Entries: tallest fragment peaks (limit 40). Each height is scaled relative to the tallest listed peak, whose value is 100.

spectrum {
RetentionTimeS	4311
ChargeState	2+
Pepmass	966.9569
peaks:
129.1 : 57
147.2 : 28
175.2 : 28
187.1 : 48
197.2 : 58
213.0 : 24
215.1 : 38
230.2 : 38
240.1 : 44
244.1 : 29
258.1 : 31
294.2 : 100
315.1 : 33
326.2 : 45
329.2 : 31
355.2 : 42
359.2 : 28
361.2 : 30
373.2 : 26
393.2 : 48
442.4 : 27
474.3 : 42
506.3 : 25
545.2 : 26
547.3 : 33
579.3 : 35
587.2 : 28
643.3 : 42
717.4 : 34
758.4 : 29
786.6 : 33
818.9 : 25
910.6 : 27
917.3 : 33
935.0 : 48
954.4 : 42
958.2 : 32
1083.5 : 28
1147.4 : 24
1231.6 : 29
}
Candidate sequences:
  ITEQDAQEM(ox)IDHLVM(ox)K - confident
Modifications: oxidation on M9 and oxidation on M15
Chemical formula: C80H133N21O30S2
Monoisotopic mass: 1931.8969 Da
Mass error: +1.2 ppm
Measured neutral mass: 1931.899 Da
Order not shown by the fragments: E3-D5, A6-Q7, E8-D11
Explained peaks:
- y1, 147.2
- y2, 294.2
- y3, 393.2
- y4, 506.3
- y5, 643.3
- y9, 1147.4
- y15^2, 910.6
- b2, 215.1
- b5, 587.2
- y1-H2O, 129.1
- b2-H2O, 197.2
- b3-H2O, 326.2
- a2, 187.1
- y6 or a7, 758.4
- b7 or y13-H2O^2, 786.6
- precursor-H2O^2, 958.2

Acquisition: enzyme=trypsin. Which instrument? Orbitrap Fusion Lumos. Fragment tolerance: 0.5 m/z.